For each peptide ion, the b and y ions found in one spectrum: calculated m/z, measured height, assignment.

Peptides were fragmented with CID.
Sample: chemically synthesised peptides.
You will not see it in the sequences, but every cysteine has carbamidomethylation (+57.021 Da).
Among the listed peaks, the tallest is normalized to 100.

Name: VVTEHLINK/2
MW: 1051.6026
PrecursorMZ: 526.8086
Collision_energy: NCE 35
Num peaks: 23
147.113 1 y1
199.144 16 b2
244.166 4 y4++
261.156 15 y2
300.192 4 b3
312.695 8 y5++
340.192 1 b6++
374.240 13 y3
377.216 1 y6++
396.734 1 b7++
427.740 100 y7++
429.234 3 b4
453.756 1 b8++
477.274 39 y8++
487.324 14 y4
566.293 6 b5
624.383 28 y5
679.377 14 b6
753.425 14 y6
792.461 20 b7
854.473 99 y7
906.504 10 b8
953.541 3 y8

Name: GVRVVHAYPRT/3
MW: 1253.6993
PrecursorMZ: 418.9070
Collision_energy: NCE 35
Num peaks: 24
120.066 1 y1
157.097 3 b2
157.103 3 b3++
187.113 1 y3++
206.637 1 b4++
256.171 1 b5++
268.645 1 y4++
276.167 1 y2
313.198 2 b3
324.701 100 b6++
360.219 50 b7++
372.693 24 y6++
373.219 46 y3
441.751 12 b8++
490.277 1 b9++
511.335 26 b5
536.283 85 y4
549.812 5 y9++
568.328 16 b10++
607.320 68 y5
648.394 6 b6
719.431 4 b7
744.379 2 y6
882.494 1 b8

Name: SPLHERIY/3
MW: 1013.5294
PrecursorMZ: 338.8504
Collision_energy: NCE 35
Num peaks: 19
182.081 4 y1
185.092 4 b2
218.121 7 b4++
226.137 1 y3++
282.642 1 b5++
290.658 1 y4++
295.165 1 y2
298.176 1 b3
359.188 9 y5++
360.693 4 b6++
415.730 66 y6++
417.235 6 b7++
435.235 1 b4
451.266 3 y3
464.256 100 y7++
564.278 1 b5
580.309 6 y4
717.368 1 y5
720.379 1 b6

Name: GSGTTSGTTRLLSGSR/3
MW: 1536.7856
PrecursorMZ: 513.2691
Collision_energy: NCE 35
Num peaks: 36
145.061 1 b2
175.119 2 y1
202.082 1 b3
260.148 2 y5++
262.151 1 y2
303.130 11 b4
316.690 1 y6++
319.172 9 y3
394.741 2 y7++
404.178 7 b5
406.204 34 y4
445.264 6 y8++
453.717 23 b10++
491.210 13 b6
495.788 39 y9++
510.259 1 b11++
519.289 12 y5
524.299 27 y10++
548.231 1 b7
566.801 35 b12++
567.815 59 y11++
610.318 11 b13++
618.339 80 y12++
632.373 9 y6
638.828 1 b14++
649.279 3 b8
668.863 26 y13++
682.344 2 b15++
697.373 100 y14++
750.326 1 b9
788.474 1 y7
889.521 1 y8
906.428 1 b10
1019.512 1 b11
1132.596 1 b12
1134.623 1 y11

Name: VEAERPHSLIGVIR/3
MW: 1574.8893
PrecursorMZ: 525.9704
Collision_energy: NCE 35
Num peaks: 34
175.119 1 y1
229.118 7 b2
279.192 1 y5++
288.203 1 y2
293.153 1 b5++
300.155 1 b3
335.734 1 y6++
379.250 1 y7++
387.271 1 y3
410.209 5 b7++
429.198 1 b4
444.293 13 y4
453.725 7 b8++
496.306 4 y9++
510.267 6 b9++
557.377 10 y5
566.809 8 b10++
574.357 6 y10++
585.299 1 b5
595.320 2 b11++
638.878 7 y11++
644.854 1 b12++
670.461 4 y6
674.396 100 y12++
682.352 1 b6
701.396 1 b13++
738.918 28 y13++
757.493 4 y7
819.411 2 b7
894.552 1 y8
906.443 1 b8
991.605 1 y9
1019.527 1 b9
1189.632 1 b11

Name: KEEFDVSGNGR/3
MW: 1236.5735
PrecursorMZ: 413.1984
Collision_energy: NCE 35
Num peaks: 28
175.119 3 y1
194.097 1 b3++
202.106 3 y4++
232.140 4 y2
245.622 80 y5++
258.145 1 b2
267.632 1 b4++
295.156 18 y6++
325.145 6 b5++
346.183 13 y3
352.670 2 y7++
374.679 80 b6++
387.187 5 b3
403.205 87 y4
418.195 6 b7++
426.204 1 y8++
446.706 4 b8++
490.237 100 y5
532.238 1 b10++
534.256 2 b4
555.247 6 y10++
589.305 3 y6
649.283 61 b5
704.332 1 y7
748.351 48 b6
835.383 2 b7
892.405 1 b8
1006.448 1 b9

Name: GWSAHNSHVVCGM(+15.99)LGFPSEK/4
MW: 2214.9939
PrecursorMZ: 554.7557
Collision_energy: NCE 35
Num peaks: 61
182.097 1 y3++
230.624 5 y4++
244.108 1 b2
270.122 1 b5++
276.155 1 y2
293.128 1 b8+++
304.158 2 y5++
326.151 1 b9+++
327.143 1 b6++
331.140 1 b3
332.669 1 y6++
359.174 1 b10+++
363.187 2 y3
389.211 9 y7++
402.177 2 b4
412.517 1 b11+++
431.524 4 b12+++
439.189 1 b8++
460.240 46 y4
462.728 4 y8++
480.536 50 b13+++
488.723 1 b9++
491.239 1 y9++
518.231 19 b14+++
521.915 3 y14+++
537.238 61 b15+++
538.257 9 b10++
539.236 51 b5
559.929 1 y15+++
571.254 2 y10++
586.261 8 b16+++
605.615 1 y16+++
607.309 25 y5
618.272 2 b11++
618.612 2 b17+++
629.294 1 y17+++
646.783 41 b12++
653.279 1 b6
664.330 54 y6
670.323 1 y12++
690.637 1 b19+++
720.301 100 b13++
720.331 100 y19+++
738.852 1 y13++
740.311 1 b7
776.843 6 b14++
777.414 30 y7
782.368 1 y14++
805.354 46 b15++
839.390 1 y15++
877.370 1 b8
878.888 10 b16++
924.450 1 y8
927.414 1 b17++
943.438 1 y17++
970.930 1 b18++
976.438 1 b9
981.471 1 y9
986.954 1 y18++
1075.507 1 b10
1235.537 1 b11

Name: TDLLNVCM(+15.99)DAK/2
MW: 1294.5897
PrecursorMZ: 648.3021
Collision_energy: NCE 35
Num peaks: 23
217.082 4 b2
218.150 3 y2
330.166 32 b3
333.177 4 y3
370.159 1 y6++
427.181 3 y7++
443.250 17 b4
480.212 8 y4
483.723 3 y8++
540.265 47 y9++
557.293 10 b5
597.778 1 y10++
640.243 88 y5
656.361 9 b6
739.311 33 y6
816.392 3 b7
853.354 100 y7
963.427 2 b8
966.438 27 y8
1078.454 5 b9
1079.522 8 y9
1149.491 7 b10
1194.549 1 y10